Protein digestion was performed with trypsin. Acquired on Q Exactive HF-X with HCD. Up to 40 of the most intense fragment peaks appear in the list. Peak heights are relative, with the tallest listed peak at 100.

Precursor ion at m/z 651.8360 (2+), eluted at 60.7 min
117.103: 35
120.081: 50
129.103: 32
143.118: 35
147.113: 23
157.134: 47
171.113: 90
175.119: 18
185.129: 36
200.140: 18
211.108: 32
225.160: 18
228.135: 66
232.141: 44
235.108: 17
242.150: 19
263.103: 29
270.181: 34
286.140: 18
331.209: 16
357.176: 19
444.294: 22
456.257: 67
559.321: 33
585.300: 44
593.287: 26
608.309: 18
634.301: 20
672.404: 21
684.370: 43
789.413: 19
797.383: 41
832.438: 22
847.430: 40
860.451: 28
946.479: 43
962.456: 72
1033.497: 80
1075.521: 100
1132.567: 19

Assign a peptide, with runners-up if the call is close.
VAVADYVEPSPR (0.99)

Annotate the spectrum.
m/z 175.119: y1
m/z 456.257: y4
m/z 585.300: y5
m/z 684.370: y6
m/z 962.456: y8
m/z 1033.497: y9
m/z 1132.567: y10
m/z 171.113: b2
m/z 270.181: b3
m/z 143.118: a2
m/z 242.150: int AVA
m/z 286.140: int VAD
Further peaks fit a co-eluting peptide: VQENC(cam)IDLVGR (2+), giving b2 228.135, y2 232.141, y3 331.209, b3 357.176, y4 444.294, y5 559.321, y6 672.404, y7 832.438, y8 946.479, y9 1075.521